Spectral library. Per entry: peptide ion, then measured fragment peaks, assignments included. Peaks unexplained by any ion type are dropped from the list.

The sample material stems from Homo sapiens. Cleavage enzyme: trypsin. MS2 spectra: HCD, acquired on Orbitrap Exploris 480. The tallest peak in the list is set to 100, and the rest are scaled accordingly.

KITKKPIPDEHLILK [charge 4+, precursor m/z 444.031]
260.197	17.35 "y2";
291.702	23.65 "b5-NH3²⁺";
300.216	15.42 "b5²⁺";
358.245	10.61 "internal-TKK";
367.732	35.16 "y6-H2O²⁺";
373.281	14.86 "y3";
376.737	39.71 "y6²⁺";
392.233	28.42 "y10³⁺";
396.771	10.33 "b7-NH3²⁺";
405.284	10.83 "b7²⁺";
429.920	10.33 "b11³⁺";
430.255	10.45 "b11³⁺ 13C";
434.931	10.90 "y11³⁺";
439.774	95.03 "parent-NH3⁴⁺";
440.025	98.08 "parent-NH3⁴⁺ 13C";
467.614	9.52 "b12³⁺";
471.329	14.43 "b4";
482.777	100.00 "y8²⁺";
486.365	16.45 "y4";
502.812	11.24 "b9-NH3²⁺";
511.322	34.66 "b9²⁺";
549.007	22.16 "y14³⁺";
549.341	26.96 "y14³⁺ 13C";
587.845	10.98 "y10²⁺";
592.273	14.89 "internal-PDEHL";
599.426	10.26 "b5";
644.376	21.72 "b11²⁺";
705.355	16.45 "internal-PDEHLI";
964.547	43.20 "y8"
P(correct): 0.99